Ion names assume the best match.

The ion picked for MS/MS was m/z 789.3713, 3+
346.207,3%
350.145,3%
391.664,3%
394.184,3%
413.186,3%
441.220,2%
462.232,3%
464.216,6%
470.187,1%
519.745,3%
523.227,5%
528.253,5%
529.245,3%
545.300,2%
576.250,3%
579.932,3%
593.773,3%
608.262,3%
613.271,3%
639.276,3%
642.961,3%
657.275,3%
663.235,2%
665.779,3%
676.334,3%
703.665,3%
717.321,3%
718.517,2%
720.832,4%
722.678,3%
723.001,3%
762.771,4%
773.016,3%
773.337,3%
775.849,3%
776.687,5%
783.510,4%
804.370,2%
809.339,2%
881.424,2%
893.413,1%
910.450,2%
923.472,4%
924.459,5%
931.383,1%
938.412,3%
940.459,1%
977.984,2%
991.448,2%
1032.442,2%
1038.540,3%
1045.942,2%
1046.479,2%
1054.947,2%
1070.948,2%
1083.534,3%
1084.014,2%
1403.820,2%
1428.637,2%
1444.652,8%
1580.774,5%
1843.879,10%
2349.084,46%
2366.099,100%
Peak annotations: {"346.207": "y4+", "462.232": "y9++", "464.216": "b9++", "519.745": "b10-NH3++", "523.227": "b5+", "528.253": "b10++", "545.300": "y6+", "608.262": "b11++", "657.275": "b12-NH3++", "665.779": "b12++", "703.665": "y19+++", "722.678": "y20+++", "923.472": "y9+", "938.412": "b17-NH3++", "1046.479": "b19++", "1843.879": "y17+", "2366.099": "parent+"}
Proposed peptide: EAGHQGPLHQC[Carbamidomethyl]DIYQSAQAGAK
Posterior probability: 0.90
Modifications: carbamidomethylation on C11
Molecular formula: C99H152N32O34S
Calculated mass: 2365.0869 Da
Mass error: +2.2 ppm
Matched intensity: 48%
Neutral mass: 2365.092 Da

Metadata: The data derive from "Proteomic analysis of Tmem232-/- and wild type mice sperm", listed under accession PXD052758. The sample is from Mus musculus. The proteins were cleaved with trypsin. Recorded on timsTOF Pro. The software merged each recognised isotope cluster into one peak at charge 1.